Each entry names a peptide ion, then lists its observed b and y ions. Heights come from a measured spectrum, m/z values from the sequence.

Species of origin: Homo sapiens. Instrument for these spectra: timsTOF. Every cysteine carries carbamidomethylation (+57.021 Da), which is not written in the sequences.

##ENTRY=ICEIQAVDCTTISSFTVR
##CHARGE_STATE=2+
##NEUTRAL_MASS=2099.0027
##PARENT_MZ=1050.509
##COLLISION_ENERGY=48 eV
Mass;height;Ion
403.165;1000;b3
516.249;947;b4
715.344;653;b6
814.413;821;b7
1190.518;495;b10
1286.604;253;y11
1456.710;105;y13
1584.769;295;y14

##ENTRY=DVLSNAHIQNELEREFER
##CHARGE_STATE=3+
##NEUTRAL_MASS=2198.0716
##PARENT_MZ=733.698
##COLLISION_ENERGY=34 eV
Mass;height;Ion
328.187;305;b3
415.219;374;b4
529.262;551;b5
580.273;455;y4
600.299;273;b6
675.326;374;y10++
731.868;1000;y11++
736.374;315;y5
737.358;235;b7
800.397;428;y12++
835.916;502;y13++
850.442;262;b8
892.937;310;y14++
936.453;348;y15++
978.500;625;y7
992.995;524;y16++
1012.987;428;b17++

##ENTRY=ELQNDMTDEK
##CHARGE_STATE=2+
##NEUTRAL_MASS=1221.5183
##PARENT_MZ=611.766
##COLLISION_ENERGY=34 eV
Mass;height;Ion
243.134;333;b2
276.155;397;y2
371.193;389;b3
391.182;746;y3
492.230;833;y4
623.271;484;y5
738.297;762;y6
852.340;786;y7
980.399;1000;y8
1093.483;373;y9

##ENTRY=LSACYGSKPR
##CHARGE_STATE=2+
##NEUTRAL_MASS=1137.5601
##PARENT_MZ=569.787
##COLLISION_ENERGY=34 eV
Mass;height;Ion
544.320;725;y5
707.383;898;y6
867.403;783;b8
867.414;1000;y7
938.451;565;y8
1025.483;377;y9

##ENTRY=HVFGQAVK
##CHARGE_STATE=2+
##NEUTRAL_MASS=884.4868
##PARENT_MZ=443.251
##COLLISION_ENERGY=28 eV
Mass;height;Ion
237.135;178;b2
246.181;88;y2
317.218;260;y3
384.203;389;b3
441.224;262;b4
445.277;167;y4
502.298;341;y5
569.283;1000;b5
640.320;771;b6
649.367;747;y6
739.389;152;b7
748.435;414;y7

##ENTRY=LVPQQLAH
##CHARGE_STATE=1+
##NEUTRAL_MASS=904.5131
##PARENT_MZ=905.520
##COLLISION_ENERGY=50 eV
Mass;height;Ion
340.198;635;y3
468.257;678;y4
566.330;887;b5
679.414;435;b6
693.368;1000;y6
750.451;765;b7
792.436;139;y7

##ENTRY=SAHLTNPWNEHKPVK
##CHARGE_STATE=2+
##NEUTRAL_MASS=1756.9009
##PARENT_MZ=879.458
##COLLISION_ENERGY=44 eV
Mass;height;Ion
296.135;798;b3
343.234;455;y3
409.219;1000;b4
471.329;596;y4
510.267;263;b5
608.388;212;y5
624.310;798;b6
907.442;545;b8
1134.605;283;y9

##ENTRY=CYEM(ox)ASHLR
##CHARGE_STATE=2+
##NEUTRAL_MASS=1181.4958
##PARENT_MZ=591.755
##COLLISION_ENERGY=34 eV
Mass;height;Ion
288.203;518;y2
324.101;1000;b2
425.262;203;y3
453.144;423;b3
512.294;721;y4
583.331;757;y5
671.216;135;b5
730.366;522;y6
859.409;721;y7
895.307;207;b7
1022.472;176;y8

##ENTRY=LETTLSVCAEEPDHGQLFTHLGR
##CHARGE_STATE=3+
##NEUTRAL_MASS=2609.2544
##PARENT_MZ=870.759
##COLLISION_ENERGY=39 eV
Mass;height;Ion
344.182;193;b3
345.224;528;y3
445.229;813;b4
558.313;584;b5
645.345;323;b6
689.355;422;y12++
730.399;342;y6
818.397;553;y14++
853.916;503;y15++
933.931;516;y16++
975.482;727;b9
1026.981;1000;y18++
1083.523;422;y19++
1104.524;261;b10
1165.623;118;y10
1184.571;422;y21++
1233.567;161;b11